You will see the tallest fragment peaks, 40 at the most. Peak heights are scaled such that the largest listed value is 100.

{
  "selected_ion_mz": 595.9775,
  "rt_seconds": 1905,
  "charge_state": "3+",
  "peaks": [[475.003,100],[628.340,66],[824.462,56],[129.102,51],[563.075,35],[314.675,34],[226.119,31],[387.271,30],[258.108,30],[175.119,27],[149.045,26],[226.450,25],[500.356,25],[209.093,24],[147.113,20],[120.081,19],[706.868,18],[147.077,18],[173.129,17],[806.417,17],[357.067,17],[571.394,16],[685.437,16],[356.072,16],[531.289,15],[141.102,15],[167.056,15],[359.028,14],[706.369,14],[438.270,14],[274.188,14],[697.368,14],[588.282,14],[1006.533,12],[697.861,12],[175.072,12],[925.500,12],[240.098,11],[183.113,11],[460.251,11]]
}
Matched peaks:
- Imm-F, 120.081
- a2, 147.077
- b2, 175.072
- y1, 175.119
- int(PAG), 226.119
- b3-H2O, 258.108
- y6++, 314.675
- y4, 460.251
- y5, 531.289
- y6, 628.340
- y13-H2O++, 697.368
- y13-NH3++, 697.861
- y13++, 706.369
- y13++ isotope, 706.868
- y8, 824.462
ID: SSTVFTTHTPVPAGIDR
Est. probability: 0.99
PTMs: none; Bond coverage: 7 of 16

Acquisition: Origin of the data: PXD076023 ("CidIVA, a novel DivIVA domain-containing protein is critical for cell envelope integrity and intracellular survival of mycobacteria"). Experimental condition: organism: Mycobacterium smegmatis; material: cell lysate immunoprecipitate; treatment: anti-FLAG pull-down; time: 12 h growth. The protease here was trypsin. Which instrument and fragmentation? orbitrap and HCD.